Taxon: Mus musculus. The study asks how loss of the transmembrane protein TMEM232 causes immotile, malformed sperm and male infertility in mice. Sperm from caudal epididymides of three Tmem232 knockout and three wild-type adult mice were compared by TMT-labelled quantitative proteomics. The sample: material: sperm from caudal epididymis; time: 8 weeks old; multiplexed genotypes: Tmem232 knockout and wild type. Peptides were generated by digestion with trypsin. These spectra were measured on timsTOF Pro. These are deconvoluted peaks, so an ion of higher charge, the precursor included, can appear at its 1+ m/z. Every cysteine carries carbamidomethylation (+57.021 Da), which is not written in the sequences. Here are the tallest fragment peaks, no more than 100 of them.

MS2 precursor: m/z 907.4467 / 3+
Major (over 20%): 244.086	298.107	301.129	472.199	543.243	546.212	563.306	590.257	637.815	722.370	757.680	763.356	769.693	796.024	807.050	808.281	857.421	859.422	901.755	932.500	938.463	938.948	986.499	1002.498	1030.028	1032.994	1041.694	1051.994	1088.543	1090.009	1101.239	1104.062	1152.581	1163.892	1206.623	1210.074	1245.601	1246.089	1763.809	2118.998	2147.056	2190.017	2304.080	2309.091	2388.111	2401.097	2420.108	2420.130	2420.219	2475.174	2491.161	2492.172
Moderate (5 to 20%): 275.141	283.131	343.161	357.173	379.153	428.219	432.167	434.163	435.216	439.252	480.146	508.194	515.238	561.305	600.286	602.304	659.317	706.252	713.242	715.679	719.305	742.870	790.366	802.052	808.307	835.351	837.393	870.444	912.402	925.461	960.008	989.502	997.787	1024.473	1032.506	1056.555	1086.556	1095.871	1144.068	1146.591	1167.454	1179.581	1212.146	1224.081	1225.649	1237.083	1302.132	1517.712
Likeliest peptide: NWMNSLGVNPHVNHLYADLQDALV - 90%
Modifications: none; Formula: C121H182N34O36S; Calculated mass: 2719.3177 Da; Precursor mass error: +0.2 ppm; Intensity explained: 17%; Bond coverage: 10 of 23; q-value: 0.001; Protein match: Plastin-3 (Pls3, Q99K51); Position in protein: 405-428; Measured neutral mass: 2719.318 Da; Peptide ends: one end was not made by the enzyme; Order not fixed by the main ion series: N1-W2, S5-L15, A17-L19
Peak annotations: y22 at 2420.219, b2 at 301.129, b3 at 432.167, b4 at 546.212, b15²⁺ at 857.421, b16²⁺ at 938.948, b19²⁺ at 1088.543, b20 at 2304.080, b21²⁺ at 1210.074, b22²⁺ at 1245.601, b23²⁺ at 1302.132, y9-H2O at 989.502, b21-H2O at 2401.097, b22-NH3²⁺ at 1237.083, precursor-NH3³⁺ at 901.755